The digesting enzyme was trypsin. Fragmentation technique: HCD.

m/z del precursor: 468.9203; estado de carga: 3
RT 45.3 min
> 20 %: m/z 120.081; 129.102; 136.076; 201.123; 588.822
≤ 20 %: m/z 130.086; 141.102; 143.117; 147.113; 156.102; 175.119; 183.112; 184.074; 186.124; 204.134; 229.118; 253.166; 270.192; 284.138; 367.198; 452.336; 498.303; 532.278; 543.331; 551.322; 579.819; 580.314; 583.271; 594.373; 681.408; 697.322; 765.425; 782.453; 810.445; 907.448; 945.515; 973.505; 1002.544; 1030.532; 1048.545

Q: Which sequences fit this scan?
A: DILRPLNSEYGK
Estimated probability: 99%

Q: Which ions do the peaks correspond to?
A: 129.102 (y1-H2O); 130.086 (y1-NH3); 136.076 (immonium Y); 147.113 (y1); 186.124 (y2-H2O); 201.123 (a2); 204.134 (y2); 229.118 (b2); 270.192 (internal LR); 367.198 (y3); 498.303 (b4); 532.278 (y9++); 579.819 (y10-H2O++); 580.314 (y10-NH3++); 583.271 (y5); 588.822 (y10++); 697.322 (y6); 907.448 (y8)